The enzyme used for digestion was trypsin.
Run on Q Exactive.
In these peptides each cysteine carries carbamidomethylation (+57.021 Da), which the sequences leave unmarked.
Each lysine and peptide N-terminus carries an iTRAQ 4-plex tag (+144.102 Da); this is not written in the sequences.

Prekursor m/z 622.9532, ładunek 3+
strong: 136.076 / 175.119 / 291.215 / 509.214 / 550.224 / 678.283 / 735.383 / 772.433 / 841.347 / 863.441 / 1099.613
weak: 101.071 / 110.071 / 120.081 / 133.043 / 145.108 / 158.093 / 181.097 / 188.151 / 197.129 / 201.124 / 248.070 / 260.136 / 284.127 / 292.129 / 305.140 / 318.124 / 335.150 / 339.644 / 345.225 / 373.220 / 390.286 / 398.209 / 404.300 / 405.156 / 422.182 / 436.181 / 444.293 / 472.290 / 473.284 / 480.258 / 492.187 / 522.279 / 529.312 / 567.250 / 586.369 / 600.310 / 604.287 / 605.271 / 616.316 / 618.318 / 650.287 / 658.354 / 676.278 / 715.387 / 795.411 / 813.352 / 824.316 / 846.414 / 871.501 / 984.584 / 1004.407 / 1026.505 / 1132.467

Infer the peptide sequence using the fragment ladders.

Precursor: m/z 622.9532; charge: 3+; neutral mass: 1865.838 Da.

y ions read from the C-terminal end; the starting point is water plus a proton (19.018):
y1 175.119: +156.101 = R
y2 335.150: +160.031 = C(+57.02)
y3 422.182: +87.032 = S
y4 509.214: +87.032 = S
y6 735.383: +226.169 = perhaps L/I + L/I
y7 863.441: +128.058 = Q
y8 1026.505: +163.064 = Y
Whole peptide (MH+) minus the last y ion: 840.34 = a stretch of undetermined residues

With a proton (1.007) as the starting point, the b ladder from the N-terminus reads:
b1 305.140: +304.133 = C(+57.02) with the terminal +144.10
b2 436.181: +131.041 = M
b3 550.224: +114.043 = N
b4 678.283: +128.059 = Q
b5 841.347: +163.064 = Y
b6 1004.407: +163.060 = Y
b7 1132.467: +128.060 = Q

Reading, N- to C-terminus: CMNQYYQ<gap 226.169>SSCR (unresolved stretches are given as masses).

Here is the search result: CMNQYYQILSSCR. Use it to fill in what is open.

Gap 226.169 -> IL (226.168)
The peptide's calculated mass is 1865.834 Da.

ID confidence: confident
Peaks accounted for: 136.076 is immonium Y, 678.283 is b4, 509.214 is y4, 841.347 is b5, 735.383 is y6, 175.119 is y1, 863.441 is y7, 550.224 is b3, 813.352 is a5, 305.140 is b1, 1026.505 is y8, 318.124 is y2-NH3, 846.414 is y7-NH3, 436.181 is b2, 145.108 is tag ion, 650.287 is a4, 292.129 is int QY, 422.182 is y3, 1004.407 is b6, 1132.467 is b7, 101.071 is immonium Q, 405.156 is y3-NH3, 605.271 is y5-NH3, 492.187 is y4-NH3, 158.093 is y1-NH3, 248.070 is int SC, 604.287 is y5-H2O, 133.043 is immonium C(cam), 824.316 is b5-NH3, 335.150 is y2, 201.124 is int LS